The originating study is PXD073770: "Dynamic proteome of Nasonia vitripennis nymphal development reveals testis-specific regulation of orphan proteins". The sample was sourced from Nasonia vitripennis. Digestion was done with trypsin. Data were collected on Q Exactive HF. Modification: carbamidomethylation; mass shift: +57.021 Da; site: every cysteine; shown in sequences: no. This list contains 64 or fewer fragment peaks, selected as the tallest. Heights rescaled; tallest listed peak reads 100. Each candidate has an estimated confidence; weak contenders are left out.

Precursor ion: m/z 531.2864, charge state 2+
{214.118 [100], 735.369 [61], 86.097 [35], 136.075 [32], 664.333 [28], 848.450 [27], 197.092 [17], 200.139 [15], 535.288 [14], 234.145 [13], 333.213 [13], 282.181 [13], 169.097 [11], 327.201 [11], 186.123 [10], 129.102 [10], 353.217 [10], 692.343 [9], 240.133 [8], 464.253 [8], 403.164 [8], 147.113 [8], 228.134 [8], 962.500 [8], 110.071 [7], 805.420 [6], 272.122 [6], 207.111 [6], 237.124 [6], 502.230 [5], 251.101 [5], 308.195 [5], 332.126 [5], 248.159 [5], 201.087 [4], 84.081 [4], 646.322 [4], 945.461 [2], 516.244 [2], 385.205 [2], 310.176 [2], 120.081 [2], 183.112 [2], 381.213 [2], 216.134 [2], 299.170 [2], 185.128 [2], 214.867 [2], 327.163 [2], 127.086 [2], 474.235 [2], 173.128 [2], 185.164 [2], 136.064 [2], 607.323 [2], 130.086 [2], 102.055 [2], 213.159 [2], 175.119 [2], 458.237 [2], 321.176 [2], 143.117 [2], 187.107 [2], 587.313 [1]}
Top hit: VNIAEAMVSK
Assignment confidence: 99%
Chemical formula: C45H80N12O15S
Theoretical neutral mass: 1060.5587 Da
Error: -0.4 ppm
Order not fixed by the main ion series: none
Ion assignments:
84.08 → K-NH3 immonium
86.10 → L/I immonium
102.06 → E immonium
129.10 → y1-H2O+
130.09 → y1-NH3+
147.11 → y1+
169.10 → internal VS-H2O
185.13 → internal IA
186.12 → a2+
187.11 → internal VS
197.09 → b2-NH3+
200.14 → internal NI-CO
201.09 → internal AE
214.12 → b2+
216.13 → y2-H2O+
228.13 → internal NI
234.15 → y2+
272.12 → internal AEA
299.17 → internal NIA
310.18 → b3-NH3+
327.20 → b3+
332.13 → internal EAM
333.21 → y3+
381.21 → b4-NH3+
385.21 → internal IAEA
403.16 → internal AEAM
464.25 → y4+
535.29 → y5+
646.32 → y6-H2O+
664.33 → y6+
735.37 → y7+
848.45 → y8+
945.46 → y9-NH3+
962.50 → y9+